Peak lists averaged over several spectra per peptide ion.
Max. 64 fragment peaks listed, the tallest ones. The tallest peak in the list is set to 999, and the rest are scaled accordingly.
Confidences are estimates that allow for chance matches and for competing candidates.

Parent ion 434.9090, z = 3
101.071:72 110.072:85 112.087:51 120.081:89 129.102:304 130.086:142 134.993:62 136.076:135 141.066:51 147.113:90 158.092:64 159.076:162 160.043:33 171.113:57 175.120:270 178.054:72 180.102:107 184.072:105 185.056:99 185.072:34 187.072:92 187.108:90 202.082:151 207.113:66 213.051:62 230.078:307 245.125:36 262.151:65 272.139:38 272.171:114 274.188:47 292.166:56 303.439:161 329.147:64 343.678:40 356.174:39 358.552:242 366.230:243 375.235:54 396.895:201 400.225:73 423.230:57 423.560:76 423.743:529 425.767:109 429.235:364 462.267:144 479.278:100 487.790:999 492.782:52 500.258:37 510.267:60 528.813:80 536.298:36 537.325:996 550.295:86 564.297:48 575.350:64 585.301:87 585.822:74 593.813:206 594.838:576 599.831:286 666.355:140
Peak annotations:
| m/z | ion |
|---|---|
| 175.120 | y1 +R |
| 262.151 | y2 +S |
| 375.235 | y3 +I |
| 462.267 | y4 +S |
| 575.350 | y5 +I |
| 366.230 | y6^2 +R |
| 423.743 | y7^2 +D |
| 487.790 | y8^2 +K |
| 537.325 | y9^2 +V |
| 358.552 | y9^3 |
| 594.838 | y10^2 +D |
| 396.895 | y10^3 |
| 230.078 | b2 +ND |
| 329.147 | b3 +V |
| 158.092 | y1-NH3 |
| 245.125 | y2-NH3 |
| 479.278 | y8-NH3^2 |
| 528.813 | y9-NH3^2 |
| 213.051 | b2-NH3 |
| 356.174 | b6-NH3^2 |
| 202.082 | a2 |
| 429.235 | parent-NH3^3 |
| 272.139 | DR internal |
| 400.225 | KDR internal |
| 112.087 | imm R-NH3 |
Leading candidate: NDVKDRISISR 99%
Modifications: none; Calculated mass: 1301.7052 Da; Protein's organism: Escherichia coli; Stretches of unproven order: none

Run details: This one is from Escherichia coli. Fragmentation was done with HCD.